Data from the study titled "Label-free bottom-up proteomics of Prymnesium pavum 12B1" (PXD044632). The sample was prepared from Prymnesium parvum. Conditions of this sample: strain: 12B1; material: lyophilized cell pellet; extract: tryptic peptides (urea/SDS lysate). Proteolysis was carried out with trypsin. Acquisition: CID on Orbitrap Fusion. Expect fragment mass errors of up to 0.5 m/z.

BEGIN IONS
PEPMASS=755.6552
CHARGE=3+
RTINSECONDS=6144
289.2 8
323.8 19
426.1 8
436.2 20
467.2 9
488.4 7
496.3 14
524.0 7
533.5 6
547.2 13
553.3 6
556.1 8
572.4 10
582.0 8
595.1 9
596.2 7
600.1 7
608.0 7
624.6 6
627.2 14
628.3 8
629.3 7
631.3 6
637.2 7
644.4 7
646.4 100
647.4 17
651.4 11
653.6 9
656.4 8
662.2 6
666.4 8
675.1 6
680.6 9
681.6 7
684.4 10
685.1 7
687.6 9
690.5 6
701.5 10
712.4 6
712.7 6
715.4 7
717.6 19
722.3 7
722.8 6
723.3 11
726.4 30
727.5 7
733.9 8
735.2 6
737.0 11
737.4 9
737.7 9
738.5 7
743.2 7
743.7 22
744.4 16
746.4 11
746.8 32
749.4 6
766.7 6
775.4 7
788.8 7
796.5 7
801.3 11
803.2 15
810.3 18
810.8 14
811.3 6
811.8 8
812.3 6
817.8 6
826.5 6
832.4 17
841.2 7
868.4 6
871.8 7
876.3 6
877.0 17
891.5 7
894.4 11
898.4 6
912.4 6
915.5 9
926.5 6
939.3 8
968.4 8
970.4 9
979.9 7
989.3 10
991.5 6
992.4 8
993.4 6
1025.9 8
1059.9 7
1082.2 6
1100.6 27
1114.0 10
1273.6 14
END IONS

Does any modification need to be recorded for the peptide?
Yes. On the peptide: carbamidomethylation on C5 and carbamidomethylation on C12.

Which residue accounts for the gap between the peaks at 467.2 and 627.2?
Observed difference: 160.0. Matching residue: cysteine (C) with carbamidomethylation. Residue mass: 160.0.

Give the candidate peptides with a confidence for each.
VGYFC[Carbamidomethyl]VDEDSTC[Carbamidomethyl]DAPLFNR 0.99

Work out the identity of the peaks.
289.2 → y(2)+
323.8 → y(5)++
436.2 → y(3)+
467.2 → b(4)+
547.2 → y(9)++
582.0 → y(10)-H2O++
627.2 → b(5)+
646.4 → y(5)+
647.4 → y(5)+ isotope
717.6 → y(6)+ or b(12)++
726.4 → b(6)+
727.5 → b(6)+ isotope
801.3 → b(14)-H2O++
810.3 → b(14)++
832.4 → y(7)+
915.5 → b(16)++
970.4 → b(8)+
989.3 → b(17)++
992.4 → y(8)+
993.4 → y(8)+ isotope
1273.6 → b(11)+

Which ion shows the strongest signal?
m/z 646.4, ion y(5)+, the last 5 residues (PLFNR), charge 1+.

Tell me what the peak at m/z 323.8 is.
The m/z 323.8 peak is y(5)++, meaning the last 5 residues (PLFNR), charge 2+.